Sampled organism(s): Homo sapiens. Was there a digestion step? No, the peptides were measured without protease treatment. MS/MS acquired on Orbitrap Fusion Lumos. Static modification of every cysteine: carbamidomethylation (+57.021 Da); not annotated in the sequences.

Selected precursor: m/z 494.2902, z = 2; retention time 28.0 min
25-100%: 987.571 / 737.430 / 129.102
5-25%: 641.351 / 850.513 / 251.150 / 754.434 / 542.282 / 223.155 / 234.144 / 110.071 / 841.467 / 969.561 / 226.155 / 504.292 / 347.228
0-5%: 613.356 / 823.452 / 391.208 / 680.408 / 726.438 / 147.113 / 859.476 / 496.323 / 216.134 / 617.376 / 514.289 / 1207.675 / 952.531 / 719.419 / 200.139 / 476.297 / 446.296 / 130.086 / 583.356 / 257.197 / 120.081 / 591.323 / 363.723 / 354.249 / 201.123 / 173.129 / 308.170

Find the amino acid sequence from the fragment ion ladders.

The precursor has m/z 494.2902 and charge 2+, which gives a neutral mass of 986.566 Da.

Reading from the C-terminal end, the y series starts at water plus a proton (19.018):
y1 147.113: +128.095 = K
y2 234.144: +87.031 = S
y3 347.228: +113.084 = L/I
y4 446.296: +99.068 = V
y5 583.356: +137.060 = H
y6 680.408: +97.052 = P
y7 737.430: +57.022 = G
y8 850.513: +113.083 = L/I
Going from the last y ion to the whole peptide (MH+): 137.06 = H

The b-ion series, read from the N-terminus, with a start of 1.007 (one proton):
b2 251.150: +250.143 = a gap, perhaps H + L/I
b3 308.170: +57.020 = G
b5 542.282: +234.112 = a gap, perhaps A + Y, or F + S, or H + P
b6 641.351: +99.069 = V
b7 754.434: +113.083 = L/I
b8 841.467: +87.033 = S
Last b ion to whole peptide (MH+, less water): 128.10 = K

So the match is HLGPHVISK, and its mass works out to 986.566 Da. The steps do not tell L from I, so the letters chosen there are not shown by the ladders.

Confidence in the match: near certain
Fragment assignments:
mz,ion
110.071,Imm-H
129.102,y(1)-18
130.086,y(1)-17
147.113,y(1)
173.129,internal-IS-28
201.123,internal-IS
216.134,y(2)-18
223.155,a(2)
234.144,y(2)
251.150,b(2)
308.170,b(3)
347.228,y(3)
391.208,internal-GPHV
446.296,y(4)
514.289,a(5)
542.282,b(5)
583.356,y(5)
613.356,a(6)
641.351,b(6)
680.408,y(6)
719.419,y(7)-18
726.438,a(7)
737.430,y(7)
754.434,b(7)
823.452,b(8)-18
841.467,b(8)
850.513,y(8)
987.571,parent